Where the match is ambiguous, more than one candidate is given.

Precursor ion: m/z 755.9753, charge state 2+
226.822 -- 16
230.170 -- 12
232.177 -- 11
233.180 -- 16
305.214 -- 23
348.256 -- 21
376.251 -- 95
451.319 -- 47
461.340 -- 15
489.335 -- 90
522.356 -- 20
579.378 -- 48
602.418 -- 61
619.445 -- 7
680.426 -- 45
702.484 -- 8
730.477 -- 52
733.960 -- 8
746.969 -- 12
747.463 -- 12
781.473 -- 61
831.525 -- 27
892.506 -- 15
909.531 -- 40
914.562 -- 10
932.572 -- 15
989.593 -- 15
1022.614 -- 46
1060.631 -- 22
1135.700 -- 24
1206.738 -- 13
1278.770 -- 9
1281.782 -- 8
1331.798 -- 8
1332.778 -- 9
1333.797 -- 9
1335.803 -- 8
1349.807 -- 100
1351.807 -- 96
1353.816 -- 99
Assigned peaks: 451.319: y1; 522.356: y2; 579.378: y3; 680.426: y4; 781.473: y5; 909.531: y6; 1022.614: y7; 1135.700: y8; 376.251: b1; 489.335: b2; 602.418: b3; 730.477: b4; 831.525: b5; 932.572: b6; 989.593: b7; 1060.631: b8; 892.506: y6-NH3; 914.562: b6-H2O; 348.256: a1; 461.340: a2; 702.484: a4; 746.969: parent-H2O²⁺; 747.463: parent-NH3²⁺; 305.214: cleaved tag
Peptide matches:
#1 [+304.2071]-AILQTTGAK[+304.2071], 0.99
Modifications: a TMTpro tag on the N-terminus and a TMTpro tag on K9 | Elemental formula: C55[13C]14H121N13[15N]4O19 | Monoisotopic mass: 1509.9376 Da | Precursor error: -1.0 ppm | Bonds covered: 8 of 8 | Observed mass: 1509.936 Da | Residues the ladder does not order: none

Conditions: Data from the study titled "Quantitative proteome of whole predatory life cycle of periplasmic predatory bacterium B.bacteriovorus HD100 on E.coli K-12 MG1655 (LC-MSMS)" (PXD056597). Source species: Bdellovibrio bacteriovorus HD100. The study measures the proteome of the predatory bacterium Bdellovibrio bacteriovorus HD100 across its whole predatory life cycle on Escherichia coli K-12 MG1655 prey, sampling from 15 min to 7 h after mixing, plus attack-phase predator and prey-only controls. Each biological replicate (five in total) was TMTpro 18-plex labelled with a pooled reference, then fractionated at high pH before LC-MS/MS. Recorded for this sample: strain: HD100 and K-12 MG1655; material: cell pellet; genotype: wild type; medium: Ca/HEPES buffer. Digestion enzyme: trypsin. Measurements were performed with Orbitrap Fusion Lumos as the instrument.